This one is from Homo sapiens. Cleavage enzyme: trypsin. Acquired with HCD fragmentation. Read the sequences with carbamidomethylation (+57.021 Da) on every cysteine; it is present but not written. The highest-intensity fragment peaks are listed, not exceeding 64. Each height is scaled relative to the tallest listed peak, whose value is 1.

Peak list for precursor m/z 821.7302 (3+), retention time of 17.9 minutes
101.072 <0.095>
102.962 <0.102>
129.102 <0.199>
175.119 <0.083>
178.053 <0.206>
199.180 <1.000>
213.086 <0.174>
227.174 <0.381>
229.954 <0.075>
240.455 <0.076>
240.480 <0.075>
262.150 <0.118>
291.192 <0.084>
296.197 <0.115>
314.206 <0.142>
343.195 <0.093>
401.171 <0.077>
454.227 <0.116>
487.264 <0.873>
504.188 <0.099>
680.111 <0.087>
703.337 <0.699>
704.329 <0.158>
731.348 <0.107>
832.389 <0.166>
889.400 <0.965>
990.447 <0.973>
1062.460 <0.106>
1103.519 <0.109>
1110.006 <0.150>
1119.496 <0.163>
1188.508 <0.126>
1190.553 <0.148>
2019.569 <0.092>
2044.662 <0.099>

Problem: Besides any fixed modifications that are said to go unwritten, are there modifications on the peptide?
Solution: No, none.

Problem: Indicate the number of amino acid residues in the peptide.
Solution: Its length is 23 residues.

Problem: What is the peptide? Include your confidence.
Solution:
- LISAQGCKVDNSSLTGESEPQSR (0.99)

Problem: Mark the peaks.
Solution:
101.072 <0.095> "imm. Q"
102.962 <0.102> "unassigned"
129.102 <0.199> "unassigned"
175.119 <0.083> "y1"
178.053 <0.206> "unassigned"
199.180 <1.000> "a2"
213.086 <0.174> "unassigned"
227.174 <0.381> "b2"
229.954 <0.075> "unassigned"
240.455 <0.076> "unassigned"
240.480 <0.075> "unassigned"
262.150 <0.118> "y2"
291.192 <0.084> "unassigned"
296.197 <0.115> "b3-H2O"
314.206 <0.142> "b3"
343.195 <0.093> "int. KVD"
401.171 <0.077> "unassigned"
454.227 <0.116> "unassigned"
487.264 <0.873> "y4"
504.188 <0.099> "unassigned"
680.111 <0.087> "unassigned"
703.337 <0.699> "y6"
704.329 <0.158> "unassigned"
731.348 <0.107> "unassigned"
832.389 <0.166> "y7"
889.400 <0.965> "y8"
990.447 <0.973> "y9"
1062.460 <0.106> "unassigned"
1103.519 <0.109> "y10"
1110.006 <0.150> "y21-H2O²⁺"
1119.496 <0.163> "unassigned"
1188.508 <0.126> "unassigned"
1190.553 <0.148> "y11"
2019.569 <0.092> "unassigned"
2044.662 <0.099> "unassigned"

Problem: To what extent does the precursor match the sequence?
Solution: Theoretical m/z = 821.7309, thus error = -0.8 ppm.

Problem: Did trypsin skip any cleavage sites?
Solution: 1 found, after K8.

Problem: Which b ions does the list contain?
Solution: b2 and b3.